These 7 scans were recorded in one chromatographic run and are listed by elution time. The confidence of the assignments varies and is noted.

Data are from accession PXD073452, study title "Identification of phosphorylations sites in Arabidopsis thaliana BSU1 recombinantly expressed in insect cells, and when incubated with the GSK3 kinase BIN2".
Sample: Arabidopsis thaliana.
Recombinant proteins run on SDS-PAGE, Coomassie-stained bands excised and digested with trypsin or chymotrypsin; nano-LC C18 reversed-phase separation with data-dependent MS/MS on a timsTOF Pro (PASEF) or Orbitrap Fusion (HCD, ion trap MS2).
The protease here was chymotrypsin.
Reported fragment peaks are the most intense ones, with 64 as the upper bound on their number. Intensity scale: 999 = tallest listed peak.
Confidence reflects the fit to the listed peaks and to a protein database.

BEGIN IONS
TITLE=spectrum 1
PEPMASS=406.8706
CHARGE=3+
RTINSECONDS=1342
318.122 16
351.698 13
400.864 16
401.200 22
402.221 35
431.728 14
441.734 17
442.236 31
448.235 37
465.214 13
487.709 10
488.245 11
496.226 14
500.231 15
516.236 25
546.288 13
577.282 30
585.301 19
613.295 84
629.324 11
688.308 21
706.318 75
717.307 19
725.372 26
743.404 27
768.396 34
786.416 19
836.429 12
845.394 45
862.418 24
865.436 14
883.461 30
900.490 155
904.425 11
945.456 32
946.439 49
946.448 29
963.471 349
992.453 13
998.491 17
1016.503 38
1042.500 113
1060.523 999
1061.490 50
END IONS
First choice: GTPTREEIRC(cam)
P(correct): 99%
Lower-ranked matches: nothing close
Termini: one end was not made by the enzyme
Interpreted peaks: y(2)-NH3 (318.122), prec-H2O 3+ (400.864), prec-NH3 3+ (401.200), y(3) (448.235), y(4) (577.282), PTREE internal (613.295), y(5)-H2O (688.308), y(5) (706.318), y(6)-NH3 (845.394), y(6) (862.418), y(7)-H2O (945.456), y(7)-NH3 (946.439), y(7) (963.471), y(8)-H2O (1042.500), y(8) (1060.523)

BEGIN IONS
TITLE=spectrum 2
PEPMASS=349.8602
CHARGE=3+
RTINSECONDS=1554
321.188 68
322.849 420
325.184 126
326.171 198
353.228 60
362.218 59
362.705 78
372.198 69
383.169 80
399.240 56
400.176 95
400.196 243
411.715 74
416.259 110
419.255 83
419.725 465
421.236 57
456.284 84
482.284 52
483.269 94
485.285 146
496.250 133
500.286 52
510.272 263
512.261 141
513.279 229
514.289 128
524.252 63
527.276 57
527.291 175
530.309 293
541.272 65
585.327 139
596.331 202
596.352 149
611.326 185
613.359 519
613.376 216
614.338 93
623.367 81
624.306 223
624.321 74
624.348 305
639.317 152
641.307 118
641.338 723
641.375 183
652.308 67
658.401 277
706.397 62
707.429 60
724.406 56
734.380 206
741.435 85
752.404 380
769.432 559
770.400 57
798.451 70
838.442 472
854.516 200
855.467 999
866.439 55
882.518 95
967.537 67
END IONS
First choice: KNRELQLM(ox)
P(correct): 40%
Lower-ranked matches: KNRELQIM(ox), 40%; anything else, 20%
Interpreted peaks under the best match: b(5) 2+ (321.188), b(3) (399.240), y(4)-CH4SO (456.284), b(4)-H2O (510.272), y(5)-CH4SO (585.327), a(5) (613.376), b(5)-H2O (623.367), b(5)-NH3 (624.348), b(5) (641.375), a(6) (741.435), b(6)-NH3 (752.404), b(6) (769.432), a(7) (854.516), y(7)-CH4SO (855.467), b(7) (882.518)

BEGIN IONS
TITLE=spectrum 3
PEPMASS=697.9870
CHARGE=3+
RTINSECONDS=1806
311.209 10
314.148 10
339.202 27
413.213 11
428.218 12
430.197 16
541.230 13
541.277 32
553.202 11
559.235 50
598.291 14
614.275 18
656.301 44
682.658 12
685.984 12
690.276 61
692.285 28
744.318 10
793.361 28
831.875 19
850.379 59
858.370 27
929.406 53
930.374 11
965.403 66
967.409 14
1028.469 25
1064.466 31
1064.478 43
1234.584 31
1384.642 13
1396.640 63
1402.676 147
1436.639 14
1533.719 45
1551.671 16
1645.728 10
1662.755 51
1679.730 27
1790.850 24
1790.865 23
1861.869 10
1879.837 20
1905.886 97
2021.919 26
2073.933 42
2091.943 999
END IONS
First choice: ADDKEMPAAVVDGHDQVTGH
P(correct): 99%
Lower-ranked matches: nothing close
Termini: one end was not made by the enzyme
Interpreted peaks: y(3) (314.148), PAAV internal (339.202), y(4) (413.213), b(4) (430.197), b(5)-H2O (541.230), y(5) (541.277), b(5) (559.235), y(6) (656.301), b(6) (690.276), y(7) (793.361), y(16) 2+ (831.875), y(8) (850.379), b(8) (858.370), b(9) (929.406), y(9) (965.403), b(10) (1028.469), y(10) (1064.478), y(12) (1234.584), y(14)-H2O (1384.642), y(14) (1402.676), b(14) (1436.639), y(15) (1533.719), b(15) (1551.671), y(16)-NH3 (1645.728), y(16) (1662.755), b(16) (1679.730), y(17) (1790.850), b(18)-H2O (1861.869), b(18) (1879.837), y(18) (1905.886), prec (2091.943)

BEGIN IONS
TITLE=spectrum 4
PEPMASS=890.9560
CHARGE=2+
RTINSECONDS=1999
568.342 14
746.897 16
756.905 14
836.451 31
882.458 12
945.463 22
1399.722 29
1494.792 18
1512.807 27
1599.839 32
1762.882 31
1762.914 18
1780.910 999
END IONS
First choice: STTIGGKNGEPKQTISY
P(correct): 90%
Lower-ranked matches: nothing close
Termini: one end was not made by the enzyme
Interpreted peaks: b(15) 2+ (756.905), y(7) (836.451), b(10) (945.463), b(14) (1399.722), b(15)-H2O (1494.792), b(15) (1512.807), b(16) (1599.839), prec (1780.910)

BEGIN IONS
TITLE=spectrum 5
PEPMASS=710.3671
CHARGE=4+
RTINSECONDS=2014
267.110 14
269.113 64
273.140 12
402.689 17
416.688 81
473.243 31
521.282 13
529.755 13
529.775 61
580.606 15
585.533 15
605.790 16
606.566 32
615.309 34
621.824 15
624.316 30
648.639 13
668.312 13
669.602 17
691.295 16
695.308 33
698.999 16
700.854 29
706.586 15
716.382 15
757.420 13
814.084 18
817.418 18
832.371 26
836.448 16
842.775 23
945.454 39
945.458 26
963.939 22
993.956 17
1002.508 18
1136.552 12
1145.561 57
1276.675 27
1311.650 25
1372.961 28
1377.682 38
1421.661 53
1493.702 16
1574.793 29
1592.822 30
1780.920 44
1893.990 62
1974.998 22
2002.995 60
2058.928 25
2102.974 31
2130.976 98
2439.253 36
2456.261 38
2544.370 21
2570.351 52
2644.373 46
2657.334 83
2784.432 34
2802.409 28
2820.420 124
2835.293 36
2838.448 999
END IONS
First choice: GHDQVTGHIISTTIGGKNGEPKQTISY
P(correct): 90%
Lower-ranked matches: nothing close
Termini: one end was not made by the enzyme
Interpreted peaks: y(2) (269.113), b(8) 2+ (416.688), b(10) 2+ (529.775), b(12)-NH3 2+ (615.309), y(11)-NH3 2+ (624.316), b(7) (695.308), b(8) (832.371), y(7) (836.448), b(9) (945.454), y(10) (1136.552), b(11) (1145.561), b(25)-H2O 2+ (1276.675), b(16) (1574.793), y(15) (1592.822), y(17) (1780.920), y(18) (1893.990), a(20) (1974.998), b(20) (2002.995), b(24)-H2O (2439.253), b(25) (2570.351), y(25) (2644.373), b(26) (2657.334), prec (2838.448)

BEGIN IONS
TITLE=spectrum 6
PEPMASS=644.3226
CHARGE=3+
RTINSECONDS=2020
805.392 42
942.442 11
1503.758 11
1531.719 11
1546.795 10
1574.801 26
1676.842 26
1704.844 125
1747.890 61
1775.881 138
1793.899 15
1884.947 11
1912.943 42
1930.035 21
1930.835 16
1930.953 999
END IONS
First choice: IMRSTSEIAMDRLAEAH
P(correct): 85%
Lower-ranked matches: anything else, 15%
Termini: one end was not made by the enzyme
Interpreted peaks: b(7) (805.392), y(8) (942.442), a(15) (1676.842), b(15) (1704.844), a(16) (1747.890), b(16) (1775.881), prec (1930.953)

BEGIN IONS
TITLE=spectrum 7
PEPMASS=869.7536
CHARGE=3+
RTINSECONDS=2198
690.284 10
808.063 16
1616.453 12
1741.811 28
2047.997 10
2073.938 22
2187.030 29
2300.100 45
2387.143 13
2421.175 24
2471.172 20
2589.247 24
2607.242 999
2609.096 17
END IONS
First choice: ADDKEMPAAVVDGHDQVTGHIISTT
P(correct): 90%
Lower-ranked matches: nothing close
Termini: one end was not made by the enzyme
Interpreted peaks: b(6) (690.284), b(20) (2073.938), b(21) (2187.030), b(22) (2300.100), b(23) (2387.143), y(23) (2421.175), b(24)-NH3 (2471.172), prec (2607.242)